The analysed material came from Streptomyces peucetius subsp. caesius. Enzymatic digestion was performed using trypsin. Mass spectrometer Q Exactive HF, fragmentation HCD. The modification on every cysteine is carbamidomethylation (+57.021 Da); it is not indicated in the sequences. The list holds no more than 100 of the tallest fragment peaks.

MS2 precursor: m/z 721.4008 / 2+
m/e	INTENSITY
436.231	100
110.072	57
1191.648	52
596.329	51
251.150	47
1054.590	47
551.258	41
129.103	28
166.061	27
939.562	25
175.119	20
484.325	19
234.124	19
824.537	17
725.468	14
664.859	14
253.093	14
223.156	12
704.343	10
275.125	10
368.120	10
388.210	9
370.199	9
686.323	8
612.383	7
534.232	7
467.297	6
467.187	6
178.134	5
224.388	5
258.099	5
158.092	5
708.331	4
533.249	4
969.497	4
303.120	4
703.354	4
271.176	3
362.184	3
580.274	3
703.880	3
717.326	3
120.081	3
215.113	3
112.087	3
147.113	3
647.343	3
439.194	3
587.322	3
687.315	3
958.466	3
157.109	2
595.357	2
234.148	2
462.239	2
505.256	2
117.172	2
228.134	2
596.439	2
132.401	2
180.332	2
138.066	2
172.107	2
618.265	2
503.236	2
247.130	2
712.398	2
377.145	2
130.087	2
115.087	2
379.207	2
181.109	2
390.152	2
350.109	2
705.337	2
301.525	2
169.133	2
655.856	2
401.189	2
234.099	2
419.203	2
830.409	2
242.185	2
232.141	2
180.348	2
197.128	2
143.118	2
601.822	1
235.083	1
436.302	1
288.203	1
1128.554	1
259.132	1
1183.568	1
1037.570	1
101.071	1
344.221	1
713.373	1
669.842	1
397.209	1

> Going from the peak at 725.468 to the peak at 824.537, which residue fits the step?
The gap amounts to 99.069; the matching residue is valine (V) at residue mass 99.068.

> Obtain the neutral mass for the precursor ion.
Using (m/z − 1.00728) × 2, the mass is 1440.787 Da.

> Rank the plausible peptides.
IHHDDVLQPVLR
Conf.: very high, 99%

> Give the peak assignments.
[(175.119, "y1"), (288.203, "y2"), (484.325, "y4"), (612.383, "y5"), (725.468, "y6"), (824.537, "y7"), (939.562, "y8"), (1054.590, "y9"), (1191.648, "y10"), (596.329, "y10 2+"), (664.859, "y11 2+"), (251.150, "b2"), (388.210, "b3"), (503.236, "b4"), (618.265, "b5"), (717.326, "b6"), (830.409, "b7"), (958.466, "b8"), (157.109, "y1-H2O"), (158.092, "y1-NH3"), (271.176, "y2-NH3"), (467.297, "y4-NH3"), (595.357, "y5-NH3"), (1037.570, "y9-NH3"), (587.322, "y10-H2O 2+"), (655.856, "y11-H2O 2+"), (370.199, "b3-H2O"), (223.156, "a2"), (712.398, "precursor-H2O 2+"), (169.133, "int. PV-CO"), (197.128, "int. PV"), (247.130, "int. HH-CO"), (253.093, "int. HD"), (275.125, "int. HH"), (368.120, "int. HDD"), (390.152, "int. HHD"), (467.187, "int. HDDV"), (101.071, "immonium Q"), (110.072, "immonium H"), (112.087, "immonium R-NH3")]

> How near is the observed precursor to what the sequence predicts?
The deviation from the calculated m/z of 721.3991 is +2.3 ppm.

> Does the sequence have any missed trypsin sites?
The peptide contains none.